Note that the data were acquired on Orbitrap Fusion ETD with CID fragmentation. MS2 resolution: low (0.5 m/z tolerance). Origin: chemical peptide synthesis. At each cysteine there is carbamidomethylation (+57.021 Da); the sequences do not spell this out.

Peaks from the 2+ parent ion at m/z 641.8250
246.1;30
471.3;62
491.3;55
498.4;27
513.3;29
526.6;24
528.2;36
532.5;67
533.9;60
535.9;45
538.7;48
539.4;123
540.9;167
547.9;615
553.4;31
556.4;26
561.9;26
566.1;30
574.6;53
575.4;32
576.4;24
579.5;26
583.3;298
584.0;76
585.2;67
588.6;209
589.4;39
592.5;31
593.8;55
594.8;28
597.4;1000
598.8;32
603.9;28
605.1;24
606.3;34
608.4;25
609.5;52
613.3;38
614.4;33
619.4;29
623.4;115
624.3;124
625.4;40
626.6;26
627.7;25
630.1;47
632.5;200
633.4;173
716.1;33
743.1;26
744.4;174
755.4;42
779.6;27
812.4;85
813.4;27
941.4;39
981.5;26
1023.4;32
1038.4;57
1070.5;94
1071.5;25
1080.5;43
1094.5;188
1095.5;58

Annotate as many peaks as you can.
528.2 is y(6), 941.4 is y(9) +EHF, 1070.5 is y(10) +E, 608.4 is b(5), 755.4 is b(6) +F, 1023.4 is b(9) +GPN, 1094.5 is b(10) +A, 547.9 is b(10)(2+), 597.4 is b(11)(2+) +V, 583.3 is y(11)-18(2+), 812.4 is y(8) or b(7), 632.5 is p-18(2+), 1071.5 is y(10) 13C, 1095.5 is b(10) 13C

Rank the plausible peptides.
VIEEHFGPNAVA - firm, 99%

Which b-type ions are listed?
b5, b6, b9, b10 and b11.

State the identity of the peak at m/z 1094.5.
m/z 1094.5 is identified as b(10), representing the first 10 residues (VIEEHFGPNA), charge 1+.

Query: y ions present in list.
y6, y9 and y10.

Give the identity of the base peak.
Assignment for m/z 597.4: b(11)(2+), i.e. the first 11 residues (VIEEHFGPNAV), charge 2+.